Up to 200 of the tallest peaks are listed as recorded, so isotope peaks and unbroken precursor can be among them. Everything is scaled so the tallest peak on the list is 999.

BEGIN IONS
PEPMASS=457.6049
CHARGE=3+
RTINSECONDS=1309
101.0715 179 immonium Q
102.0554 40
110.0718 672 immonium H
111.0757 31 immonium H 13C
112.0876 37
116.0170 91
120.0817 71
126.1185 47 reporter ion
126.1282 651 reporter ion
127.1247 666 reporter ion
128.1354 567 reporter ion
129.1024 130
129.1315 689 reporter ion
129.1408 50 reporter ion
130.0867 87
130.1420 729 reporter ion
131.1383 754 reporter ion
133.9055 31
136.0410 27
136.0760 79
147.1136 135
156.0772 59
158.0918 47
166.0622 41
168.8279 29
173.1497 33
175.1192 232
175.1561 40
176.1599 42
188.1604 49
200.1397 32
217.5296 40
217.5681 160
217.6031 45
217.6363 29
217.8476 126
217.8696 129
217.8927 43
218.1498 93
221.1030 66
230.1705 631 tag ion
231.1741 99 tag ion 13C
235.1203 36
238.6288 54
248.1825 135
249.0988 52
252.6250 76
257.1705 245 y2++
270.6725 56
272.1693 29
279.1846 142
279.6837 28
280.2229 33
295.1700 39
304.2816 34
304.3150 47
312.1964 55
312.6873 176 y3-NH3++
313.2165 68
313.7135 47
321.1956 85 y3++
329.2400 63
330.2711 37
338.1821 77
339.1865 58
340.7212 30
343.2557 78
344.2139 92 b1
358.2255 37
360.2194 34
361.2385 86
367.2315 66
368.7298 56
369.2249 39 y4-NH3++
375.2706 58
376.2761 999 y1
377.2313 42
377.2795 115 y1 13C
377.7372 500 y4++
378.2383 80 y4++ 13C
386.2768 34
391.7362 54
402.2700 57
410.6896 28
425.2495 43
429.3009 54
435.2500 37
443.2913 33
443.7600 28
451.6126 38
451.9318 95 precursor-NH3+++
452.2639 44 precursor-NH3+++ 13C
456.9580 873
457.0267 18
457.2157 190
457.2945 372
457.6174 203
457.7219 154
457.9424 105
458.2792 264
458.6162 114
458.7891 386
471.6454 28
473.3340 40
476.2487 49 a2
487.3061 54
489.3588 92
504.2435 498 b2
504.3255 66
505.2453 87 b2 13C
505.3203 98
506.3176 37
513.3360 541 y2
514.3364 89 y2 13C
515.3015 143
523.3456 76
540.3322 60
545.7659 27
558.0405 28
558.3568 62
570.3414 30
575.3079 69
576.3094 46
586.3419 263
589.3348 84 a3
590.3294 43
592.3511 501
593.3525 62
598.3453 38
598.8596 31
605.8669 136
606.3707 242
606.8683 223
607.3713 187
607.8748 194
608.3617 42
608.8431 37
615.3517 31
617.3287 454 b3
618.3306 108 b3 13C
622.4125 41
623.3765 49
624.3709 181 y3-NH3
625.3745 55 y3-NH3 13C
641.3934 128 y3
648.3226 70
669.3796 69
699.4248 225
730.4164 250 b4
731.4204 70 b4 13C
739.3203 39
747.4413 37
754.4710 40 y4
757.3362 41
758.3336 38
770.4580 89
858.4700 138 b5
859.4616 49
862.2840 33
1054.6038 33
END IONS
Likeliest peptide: [TMT6plex]-NC[Carbamidomethyl]LLQHK[TMT6plex] - 0.99
Formula: C54[13C]8H105N15[15N]2O15S | Theoretical neutral mass: 1369.7906 Da | Precursor mass error: +1.7 ppm | Intensity explained: 51% | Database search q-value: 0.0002 | From protein: Apoptotic protease-activating factor 1 (Apaf1, Q9EPV5) | Location: 7-13 | Observed mass: 1369.793 Da | Order not fixed by the main ion series: none

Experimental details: The sample analysed here came from Rattus norvegicus. The protease here was trypsin. Acquisition: HCD on Q Exactive HF.